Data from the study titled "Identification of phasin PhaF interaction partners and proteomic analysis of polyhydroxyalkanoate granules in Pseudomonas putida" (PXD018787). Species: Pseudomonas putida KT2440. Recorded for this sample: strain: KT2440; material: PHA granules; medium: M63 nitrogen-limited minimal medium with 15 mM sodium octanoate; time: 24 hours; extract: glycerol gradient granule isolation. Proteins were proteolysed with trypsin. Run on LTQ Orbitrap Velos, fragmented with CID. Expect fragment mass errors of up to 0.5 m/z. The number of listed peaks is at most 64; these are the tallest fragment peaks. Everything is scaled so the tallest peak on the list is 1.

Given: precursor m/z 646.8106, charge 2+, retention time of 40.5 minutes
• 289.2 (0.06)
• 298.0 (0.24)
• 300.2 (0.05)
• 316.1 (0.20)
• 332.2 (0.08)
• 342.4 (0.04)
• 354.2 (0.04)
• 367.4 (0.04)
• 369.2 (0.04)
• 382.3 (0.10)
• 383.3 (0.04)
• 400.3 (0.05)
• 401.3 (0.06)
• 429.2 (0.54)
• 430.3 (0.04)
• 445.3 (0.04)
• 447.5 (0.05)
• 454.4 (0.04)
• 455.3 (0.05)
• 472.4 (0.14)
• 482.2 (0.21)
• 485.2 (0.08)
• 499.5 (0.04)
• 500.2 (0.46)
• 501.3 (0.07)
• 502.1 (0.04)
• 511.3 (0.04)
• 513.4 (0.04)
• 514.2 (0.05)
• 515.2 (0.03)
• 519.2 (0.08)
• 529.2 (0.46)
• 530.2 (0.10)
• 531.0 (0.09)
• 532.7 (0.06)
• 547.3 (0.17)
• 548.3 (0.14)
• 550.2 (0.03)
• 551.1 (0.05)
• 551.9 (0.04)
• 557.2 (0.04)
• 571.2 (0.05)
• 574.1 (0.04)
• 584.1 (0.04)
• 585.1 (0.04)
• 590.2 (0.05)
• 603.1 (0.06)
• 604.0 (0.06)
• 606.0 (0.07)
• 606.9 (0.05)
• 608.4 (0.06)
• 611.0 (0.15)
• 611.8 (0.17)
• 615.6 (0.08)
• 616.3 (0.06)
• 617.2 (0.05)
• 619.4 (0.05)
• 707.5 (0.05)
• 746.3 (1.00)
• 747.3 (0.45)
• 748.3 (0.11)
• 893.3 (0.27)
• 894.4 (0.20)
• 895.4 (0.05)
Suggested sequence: AGTGLFPTGSD[+57.0215]GR (0.30); alternatively something unlisted (0.70)
Ions assigned: {"316.1": "y6-H2O(2+)", "382.3": "b5-H2O", "400.3": "b5", "519.2": "a6", "529.2": "b6-H2O", "530.2": "b6-H2O M+1", "547.3": "b6", "746.3": "y7", "747.3": "y7 M+1", "893.3": "y8", "894.4": "y8 M+1"}